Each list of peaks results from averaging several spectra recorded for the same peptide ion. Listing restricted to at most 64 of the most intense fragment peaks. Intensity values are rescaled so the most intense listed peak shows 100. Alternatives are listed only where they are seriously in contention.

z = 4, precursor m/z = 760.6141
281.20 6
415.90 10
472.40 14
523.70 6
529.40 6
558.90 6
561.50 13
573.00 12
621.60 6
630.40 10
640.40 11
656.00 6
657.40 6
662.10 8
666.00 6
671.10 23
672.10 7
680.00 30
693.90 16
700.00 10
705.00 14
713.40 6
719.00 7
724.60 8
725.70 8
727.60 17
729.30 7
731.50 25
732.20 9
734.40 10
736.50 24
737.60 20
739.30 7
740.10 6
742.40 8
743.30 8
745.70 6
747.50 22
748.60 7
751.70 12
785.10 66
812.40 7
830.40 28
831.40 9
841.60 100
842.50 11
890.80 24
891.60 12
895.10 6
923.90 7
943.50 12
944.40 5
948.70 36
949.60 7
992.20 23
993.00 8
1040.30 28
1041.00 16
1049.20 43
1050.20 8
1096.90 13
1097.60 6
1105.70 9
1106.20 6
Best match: DHSPFFVLNSDVIC(+57.02)EYPFADLAAFHK (confidence 90%)
Theoretical neutral mass: 3038.4273 Da; Protein match: Mannose-1-phosphate guanyltransferase (mpg1, O74484); Organism: Schizosaccharomyces pombe; Stretches of unproven order: D1-V7, P17-K26
Assigned peaks:
281.20 6 unassigned
415.90 10 b_7(2+)
472.40 14 b_8(2+)
523.70 6 y_13(3+)
529.40 6 b_9(2+)
558.90 6 y_10(2+)
561.50 13 y_14(3+)
573.00 12 b_10(2+)
621.60 6 unassigned
630.40 10 b_11(2+)
640.40 11 y_11(2+)
656.00 6 unassigned
657.40 6 unassigned
662.10 8 unassigned
666.00 6 unassigned
671.10 23 unassigned
672.10 7 unassigned
680.00 30 b_12(2+)
693.90 16 unassigned
700.00 10 y_18(3+)
705.00 14 y_12(2+)
713.40 6 b_6-H2O
719.00 7 unassigned
724.60 8 unassigned
725.70 8 unassigned
727.60 17 b_13-H2O(2+)
729.30 7 unassigned
731.50 25 b_6 or y_19-H2O(3+)
732.20 9 unassigned
734.40 10 unassigned
736.50 24 b_13(2+)
737.60 20 unassigned
739.30 7 unassigned
740.10 6 unassigned
742.40 8 unassigned
743.30 8 unassigned
745.70 6 unassigned
747.50 22 unassigned
748.60 7 unassigned
751.70 12 unassigned
785.10 66 y_13(2+)
812.40 7 b_7-H2O
830.40 28 b_7
831.40 9 b_7 M+1
841.60 100 y_14(2+)
842.50 11 unassigned
890.80 24 unassigned
891.60 12 unassigned
895.10 6 unassigned
923.90 7 unassigned
943.50 12 b_8
944.40 5 b_8 M+1
948.70 36 y_16(2+)
949.60 7 unassigned
992.20 23 y_17(2+)
993.00 8 unassigned
1040.30 28 unassigned
1041.00 16 unassigned
1049.20 43 y_18(2+)
1050.20 8 unassigned
1096.90 13 unassigned
1097.60 6 unassigned
1105.70 9 y_19(2+)
1106.20 6 unassigned

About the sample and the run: The sample derives from Schizosaccharomyces pombe. Method used for fragmentation: CID. Fragment tolerance: 0.5 m/z.